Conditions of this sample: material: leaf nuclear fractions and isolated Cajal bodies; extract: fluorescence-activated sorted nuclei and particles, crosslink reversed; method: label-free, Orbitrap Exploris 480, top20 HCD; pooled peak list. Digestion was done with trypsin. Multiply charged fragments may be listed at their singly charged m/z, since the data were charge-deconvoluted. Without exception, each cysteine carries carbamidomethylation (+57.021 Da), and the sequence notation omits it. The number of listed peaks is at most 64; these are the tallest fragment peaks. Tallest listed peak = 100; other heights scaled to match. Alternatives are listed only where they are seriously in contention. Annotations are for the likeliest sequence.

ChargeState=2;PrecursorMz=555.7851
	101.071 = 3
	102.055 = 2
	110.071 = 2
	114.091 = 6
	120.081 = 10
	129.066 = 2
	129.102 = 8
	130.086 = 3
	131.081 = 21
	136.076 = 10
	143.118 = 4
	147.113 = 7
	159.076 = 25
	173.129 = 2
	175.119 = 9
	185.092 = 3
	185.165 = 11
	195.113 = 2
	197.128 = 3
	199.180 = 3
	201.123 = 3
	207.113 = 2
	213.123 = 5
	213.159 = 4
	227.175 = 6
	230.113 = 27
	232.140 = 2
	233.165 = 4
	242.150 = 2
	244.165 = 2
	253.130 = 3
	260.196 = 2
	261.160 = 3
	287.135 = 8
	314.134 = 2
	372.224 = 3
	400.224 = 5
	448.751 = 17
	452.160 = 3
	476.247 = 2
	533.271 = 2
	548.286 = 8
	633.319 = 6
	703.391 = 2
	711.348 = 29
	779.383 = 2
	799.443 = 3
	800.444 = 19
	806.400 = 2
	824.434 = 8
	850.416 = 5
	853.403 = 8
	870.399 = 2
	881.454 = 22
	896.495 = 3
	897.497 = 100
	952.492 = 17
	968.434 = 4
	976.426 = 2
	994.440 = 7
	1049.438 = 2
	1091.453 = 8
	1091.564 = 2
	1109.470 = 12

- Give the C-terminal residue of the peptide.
  Lysine, symbol K.

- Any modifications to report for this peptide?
  None.

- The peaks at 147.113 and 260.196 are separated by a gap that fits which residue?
  The gap equals 113.083 and corresponds to leucine or isoleucine (L/I), which has a residue mass of 113.084.

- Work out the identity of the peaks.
  y1 +K (147.113), y2 +L (260.196), y4 +CQ (548.286), y5 +Y (711.348), y6 +I (824.434), y7 +G (881.454), y8 +A (952.492), b2 +SA (159.076), b3 +A (230.113), b4 +G (287.135), y1-H2O (129.102), y1-NH3 (130.086), a2 (131.081), int. AGI (242.150), int. YCQ (452.160), Q immonium (101.071), Y immonium (136.076)

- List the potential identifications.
  SAAGIYCQLK (confidence 99%)

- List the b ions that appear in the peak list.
  b2, b3 and b4.